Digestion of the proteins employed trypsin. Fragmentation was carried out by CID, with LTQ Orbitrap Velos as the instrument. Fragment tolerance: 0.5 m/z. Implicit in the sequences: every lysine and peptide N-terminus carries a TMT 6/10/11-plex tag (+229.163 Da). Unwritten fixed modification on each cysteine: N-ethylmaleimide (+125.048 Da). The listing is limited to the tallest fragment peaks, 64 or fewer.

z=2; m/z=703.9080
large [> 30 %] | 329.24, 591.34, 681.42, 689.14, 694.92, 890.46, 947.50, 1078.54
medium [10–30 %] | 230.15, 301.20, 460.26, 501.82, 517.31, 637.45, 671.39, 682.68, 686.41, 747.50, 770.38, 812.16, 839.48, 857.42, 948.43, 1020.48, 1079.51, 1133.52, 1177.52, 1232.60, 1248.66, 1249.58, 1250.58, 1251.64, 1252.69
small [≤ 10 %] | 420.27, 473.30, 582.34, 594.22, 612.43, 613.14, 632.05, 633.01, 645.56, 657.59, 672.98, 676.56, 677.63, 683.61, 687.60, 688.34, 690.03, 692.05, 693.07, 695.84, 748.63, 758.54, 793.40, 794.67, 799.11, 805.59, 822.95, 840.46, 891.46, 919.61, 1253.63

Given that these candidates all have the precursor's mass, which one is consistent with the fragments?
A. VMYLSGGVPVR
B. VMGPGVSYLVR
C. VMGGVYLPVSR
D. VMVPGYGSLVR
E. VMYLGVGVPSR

B, i.e. VMGPGVSYLVR. Compare the matched b and y ions: 7 for A, 14 for B, 8 for C, 7 for D and 7 for E.

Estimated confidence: secure
Peak labels:
1078.54,y10
947.50,y9
694.92,prec-H2O++
329.24,b1
890.46,y8
460.26,b2
1232.60,b10
517.31,b3
1020.48,b8
1133.52,b9
301.20,a1
839.48,b7-H2O
770.38,b6
1079.51,y10 M+1
857.42,b7
671.39,b5
637.45,y5
948.43,y9 M+1
793.40,y7
891.46,y8 M+1
840.46,b7-H2O M+1